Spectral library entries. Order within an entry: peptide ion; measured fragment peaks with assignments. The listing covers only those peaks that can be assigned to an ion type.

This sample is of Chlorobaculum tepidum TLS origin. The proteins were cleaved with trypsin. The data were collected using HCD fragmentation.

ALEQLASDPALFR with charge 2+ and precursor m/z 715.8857
185.128	200 <b2>
214.155	18 <int. QL-CO>
215.139	39 <int. LE-CO>
240.098	102 <int. EQ-H2O>
242.150	27 <int. QL>
243.134	49 <int. LE>
258.108	133 <int. EQ>
296.161	28 <b3-H2O>
313.187	25 <int. QLA>
314.171	54 <b3>
322.188	55 <y2>
353.182	71 <int. LEQ-H2O>
371.193	57 <int. LEQ>
418.247	22 <y3-NH3>
424.219	41 <b4-H2O>
442.230	66 <b4>
550.299	56 <y10-H2O^2>
555.312	23 <b5>
603.362	999 <y5>
718.387	70 <y6>
805.421	233 <y7>
876.458	486 <y8>
989.542	251 <y9>
1100.577	49 <y10-NH3>
1117.602	84 <y10>
1246.644	38 <y11>
Reliability: confident, 99%

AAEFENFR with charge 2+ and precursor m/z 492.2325
201.087	114 <int. AE>
216.098	17 <int. EN-CO>
226.083	49 <int. EN-H2O>
234.124	39 <int. NF-CO>
244.093	37 <int. EN>
244.129	19 <a3>
249.124	125 <int. EF-CO>
259.108	85 <int. EF-H2O>
262.119	31 <int. NF>
272.124	104 <b3>
277.119	81 <int. EF>
305.161	68 <y2-NH3>
322.188	172 <y2>
348.159	13 <y5-NH3^2>
356.675	28 <y5^2>
373.152	14 <int. FEN-H2O>
388.152	16 <int. EFE-H2O>
391.162	87 <int. FEN>
406.162	12 <int. EFE>
419.204	120 <y3-NH3>
436.231	408 <y3>
547.263	102 <y4-H2O>
548.248	80 <y4-NH3>
565.274	510 <y4>
694.331	26 <y5-H2O>
695.316	45 <y5-NH3>
712.342	999 <y5>
823.374	224 <y6-H2O>
841.384	644 <y6>
912.422	125 <y7>
Reliability: confident, 99%

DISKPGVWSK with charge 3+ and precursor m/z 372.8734
201.123	999 <a2>
202.102	20 <y3-NH3^2>
216.134	181 <y2-H2O>
226.155	49 <int. KP>
229.119	16 <b2>
234.145	137 <y2>
254.150	250 <int. PGV>
258.161	15 <int. VW-CO>
274.119	24 <int. WS>
283.178	10 <int. KPG>
286.156	13 <int. VW>
337.188	109 <y6^2>
343.176	23 <int. GVW>
401.234	14 <y7^2>
402.213	21 <y3-H2O>
403.197	17 <y3-NH3>
420.225	226 <y3>
440.230	78 <int. PGVW>
444.754	11 <y8^2>
519.293	35 <y4>
527.262	68 <int. PGVWS>
576.315	108 <y5>
655.357	54 <y6-H2O>
673.367	559 <y6>
Reliability: confident, 99%

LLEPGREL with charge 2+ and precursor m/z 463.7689
199.181	613 <a2>
227.176	283 <b2>
243.134	82 <y2-H2O>
286.164	86 <y5^2>
311.183	39 <int. PGR>
356.218	19 <b3>
417.246	24 <y3>
440.225	34 <int. EPGR>
474.267	60 <y4>
553.311	16 <y5-H2O>
554.292	27 <y5-NH3>
571.320	999 <y5>
682.352	126 <y6-H2O>
700.362	380 <y6>
813.447	92 <y7>
Reliability: confident, 99%

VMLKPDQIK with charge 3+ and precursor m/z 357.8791
203.121	234 <a2>
231.114	52 <b2>
242.186	85 <y2-H2O>
260.197	129 <y2>
341.146	784 <int. PDQ>
341.180	54 <int. KPD>
356.205	39 <y6-NH3^2>
364.720	64 <y6^2>
370.245	113 <y3-H2O>
371.229	127 <y3-NH3>
388.256	110 <y3>
454.230	138 <int. PDQI>
469.241	53 <int. KPDQ>
503.284	103 <y4>
582.328	74 <y5-H2O>
600.336	999 <y5>
728.430	152 <y6>
841.512	36 <y7>
Reliability: confident, 99%